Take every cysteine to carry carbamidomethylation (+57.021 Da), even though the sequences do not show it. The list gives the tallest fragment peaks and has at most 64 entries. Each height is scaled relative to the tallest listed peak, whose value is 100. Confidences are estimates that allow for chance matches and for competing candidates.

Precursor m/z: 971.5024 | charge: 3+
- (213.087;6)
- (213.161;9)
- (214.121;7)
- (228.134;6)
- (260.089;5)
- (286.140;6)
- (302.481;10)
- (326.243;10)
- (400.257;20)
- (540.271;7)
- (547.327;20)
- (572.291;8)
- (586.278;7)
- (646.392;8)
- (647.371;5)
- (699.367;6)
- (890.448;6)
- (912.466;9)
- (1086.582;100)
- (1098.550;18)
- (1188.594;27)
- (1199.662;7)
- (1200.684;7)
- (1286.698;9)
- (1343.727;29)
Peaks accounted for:
- int(PD), 213.087
- int(LN), 228.134
- int(SGD), 260.089
- int(VAD), 286.140
- y4, 400.257
- y5, 547.327
- b6, 586.278
- y6, 646.392
- b7, 699.367
- b9, 912.466
- y10, 1086.582
- b11, 1098.550
- y11, 1199.662
- y12, 1286.698
- y13, 1343.727
Top hit: GGDDKILNVADVSGDLGSLPDVEVFGPVK
Confidence: 90%
PTMs: none
Monoisotopic mass: 2911.4815 Da
Error: +1.3 ppm
Share of listed intensity explained: 73%
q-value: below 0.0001
Observed mass: 2911.485 Da

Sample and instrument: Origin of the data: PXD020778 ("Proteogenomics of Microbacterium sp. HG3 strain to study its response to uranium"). Taxon: Microbacterium sp. The sample: strain: HG3. Digestion of the proteins employed trypsin. Data were collected on Q Exactive HF.